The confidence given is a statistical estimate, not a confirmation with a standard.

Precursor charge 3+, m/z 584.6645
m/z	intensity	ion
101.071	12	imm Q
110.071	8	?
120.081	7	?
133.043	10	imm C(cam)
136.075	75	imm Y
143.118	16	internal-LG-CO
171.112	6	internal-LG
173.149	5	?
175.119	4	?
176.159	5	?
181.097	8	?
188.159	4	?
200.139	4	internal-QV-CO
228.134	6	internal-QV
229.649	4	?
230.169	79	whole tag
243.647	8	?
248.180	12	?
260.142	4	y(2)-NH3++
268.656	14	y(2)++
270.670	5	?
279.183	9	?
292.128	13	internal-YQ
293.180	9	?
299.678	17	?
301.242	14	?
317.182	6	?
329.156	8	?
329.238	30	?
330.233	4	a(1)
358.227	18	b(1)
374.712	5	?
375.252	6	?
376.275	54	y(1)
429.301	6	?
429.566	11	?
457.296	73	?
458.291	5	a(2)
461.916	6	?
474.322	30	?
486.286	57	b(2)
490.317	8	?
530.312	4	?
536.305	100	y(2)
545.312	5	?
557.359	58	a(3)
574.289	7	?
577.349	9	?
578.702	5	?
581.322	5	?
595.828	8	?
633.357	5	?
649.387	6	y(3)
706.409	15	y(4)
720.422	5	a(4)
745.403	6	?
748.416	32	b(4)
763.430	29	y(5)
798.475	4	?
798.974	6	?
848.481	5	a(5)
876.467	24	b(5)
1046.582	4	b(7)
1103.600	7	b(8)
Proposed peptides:
  (+229.16)-QQVYQLGGIC(+57.02)K(+229.16) | 0.99
Mods: a TMT 6/10/11-plex tag on the N-terminus, carbamidomethylation on C10 and a TMT 6/10/11-plex tag on K11
Chemical formula: C72[13C]8H132N18[15N]2O21S
Error: -5.1 ppm
Explained intensity: 64%
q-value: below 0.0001
Protein: Plakophilin-1 (Pkp1, P97350)
Location: 282-292
Taxon: Mus musculus
Observed mass: 1750.972 Da
Order not fixed by the main ion series: V3-Y4

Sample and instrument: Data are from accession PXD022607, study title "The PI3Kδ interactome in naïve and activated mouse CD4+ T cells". The sample comes from Mus musculus. Conditions of this sample: material: CD4+ T cell blasts; extract: streptavidin affinity purification; mixed: p110δ-AviTag vs control pull-down, unstimulated vs TCR-stimulated. The digestion used trypsin. Run on Q Exactive Plus, fragmented with HCD.